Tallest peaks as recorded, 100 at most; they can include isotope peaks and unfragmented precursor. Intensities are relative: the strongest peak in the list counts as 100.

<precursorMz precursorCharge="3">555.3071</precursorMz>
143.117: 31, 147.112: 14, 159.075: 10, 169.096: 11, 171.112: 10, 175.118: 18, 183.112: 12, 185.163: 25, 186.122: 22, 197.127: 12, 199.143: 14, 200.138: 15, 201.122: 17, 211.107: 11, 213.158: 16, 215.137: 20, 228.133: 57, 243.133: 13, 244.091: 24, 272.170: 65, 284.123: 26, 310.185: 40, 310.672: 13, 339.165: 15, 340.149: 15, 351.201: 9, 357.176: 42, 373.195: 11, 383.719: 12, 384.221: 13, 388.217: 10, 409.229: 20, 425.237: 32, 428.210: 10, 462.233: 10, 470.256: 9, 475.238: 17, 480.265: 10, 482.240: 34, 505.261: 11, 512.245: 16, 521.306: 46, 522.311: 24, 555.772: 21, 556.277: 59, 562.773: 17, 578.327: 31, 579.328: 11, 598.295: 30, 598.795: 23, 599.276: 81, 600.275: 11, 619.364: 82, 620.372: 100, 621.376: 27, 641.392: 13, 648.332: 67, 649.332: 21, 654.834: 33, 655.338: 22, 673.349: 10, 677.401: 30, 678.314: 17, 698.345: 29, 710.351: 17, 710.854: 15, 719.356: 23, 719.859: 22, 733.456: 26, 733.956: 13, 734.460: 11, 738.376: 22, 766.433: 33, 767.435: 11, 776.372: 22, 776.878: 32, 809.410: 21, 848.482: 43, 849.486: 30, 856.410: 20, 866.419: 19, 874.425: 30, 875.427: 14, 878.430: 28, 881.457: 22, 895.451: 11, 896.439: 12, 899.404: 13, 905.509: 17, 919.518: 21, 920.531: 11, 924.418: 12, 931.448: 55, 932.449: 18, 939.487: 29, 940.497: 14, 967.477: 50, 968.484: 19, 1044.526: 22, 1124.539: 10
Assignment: [Carbamidomethyl]-TTKPYPADIVVQFK
Certainty: 85%
Theoretical neutral mass: 1662.8981 Da; Precursor mass error: +0.8 ppm; Matched intensity: 24%; Backbone bonds with an ion: 9 of 13; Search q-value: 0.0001; Organism: Homo sapiens; Residues whose order the peaks leave open: T2-K3, P4-Y5, V11-F13
Ions assigned: 147.112 [y_1] | 159.075 [b_1] | 284.123 [internal-PAD] | 373.195 [b_6(2+)] | 388.217 [b_3] | 521.306 [y_4] | 522.311 [y_4+i] | 620.372 [y_5] | 621.376 [y_5+i] | 648.332 [b_5] | 649.332 [b_5+i] | 733.456 [y_6] | 734.460 [y_6+i] | 848.482 [y_7] | 849.486 [y_7+i] | 919.518 [y_8] | 931.448 [b_8] | 932.449 [b_8+i] | 1044.526 [b_9]

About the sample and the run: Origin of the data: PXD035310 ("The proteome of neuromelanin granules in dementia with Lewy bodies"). Organism of origin: Homo sapiens. The peptides result from digestion with trypsin. The measurements used Orbitrap Fusion Lumos as the mass spectrometer and HCD for fragmentation.